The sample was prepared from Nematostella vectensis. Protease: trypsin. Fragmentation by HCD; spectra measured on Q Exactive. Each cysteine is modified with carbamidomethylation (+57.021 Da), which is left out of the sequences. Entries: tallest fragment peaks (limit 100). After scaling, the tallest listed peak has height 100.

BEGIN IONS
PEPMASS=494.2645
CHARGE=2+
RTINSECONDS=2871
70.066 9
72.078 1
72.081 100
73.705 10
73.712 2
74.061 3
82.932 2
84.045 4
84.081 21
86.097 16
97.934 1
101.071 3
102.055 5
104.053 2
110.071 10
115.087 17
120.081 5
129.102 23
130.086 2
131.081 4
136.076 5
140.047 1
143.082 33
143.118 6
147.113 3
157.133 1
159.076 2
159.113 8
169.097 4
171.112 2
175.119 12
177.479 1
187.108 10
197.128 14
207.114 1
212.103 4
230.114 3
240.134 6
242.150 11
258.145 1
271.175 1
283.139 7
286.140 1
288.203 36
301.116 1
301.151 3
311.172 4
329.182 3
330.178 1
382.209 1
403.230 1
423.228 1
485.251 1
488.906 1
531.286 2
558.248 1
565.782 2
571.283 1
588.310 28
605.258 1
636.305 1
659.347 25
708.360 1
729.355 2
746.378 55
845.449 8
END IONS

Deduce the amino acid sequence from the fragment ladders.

The precursor appears at m/z 494.2645 with charge 2+; its neutral mass is 986.514 Da.

y series read C-terminus first; origin at water plus a proton (19.018):
y1 175.119: +156.101 = R
y2 288.203: +113.084 = L/I
y3 403.230: +115.027 = D
y4 531.286: +128.056 = Q
y5 588.310: +57.024 = G
y6 659.347: +71.037 = A
y7 746.378: +87.031 = S
y8 845.449: +99.071 = V
End of the y ladder to MH+: 142.07 = tentatively A + A

From the N-terminus, the b series, with one proton (1.007) as its origin:
b2 143.082: +142.075 = tentatively A + A
b3 242.150: +99.068 = V
b4 329.182: +87.032 = S

These singly charged ions give only part of the sequence: (142.075 Da)VSAGQDLR. I and L are not distinguished.

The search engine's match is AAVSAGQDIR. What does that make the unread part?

AA accounts for the 142.075 gap (calc. 142.074).
Total: 986.515 Da calculated, 986.514 Da from the precursor.

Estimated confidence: 0.99
Marked peaks: 72.081 = immonium V | 84.045 = immonium Q-NH3 | 86.097 = immonium L/I | 101.071 = immonium Q | 115.087 = a2+ | 131.081 = int(SA-CO) | 143.082 = b2+ | 143.118 = int(AV-CO) | 159.076 = int(SA) | 159.113 = int(VS-CO) | 169.097 = int(VS-H2O) | 171.112 = int(AV) | 175.119 = y1+ | 187.108 = int(VS) | 240.134 = int(AVS-H2O) | 242.150 = b3+ | 258.145 = int(AVS) | 271.175 = y2-NH3+ | 288.203 = y2+ | 301.116 = int(GQD) | 311.172 = b4-H2O+ | 329.182 = b4+ | 330.178 = y6++ | 382.209 = b5-H2O+ | 403.230 = y3+ | 423.228 = y8++ | 531.286 = y4+ | 571.283 = y5-NH3+ | 588.310 = y5+ | 659.347 = y6+ | 729.355 = y7-NH3+ | 746.378 = y7+ | 845.449 = y8+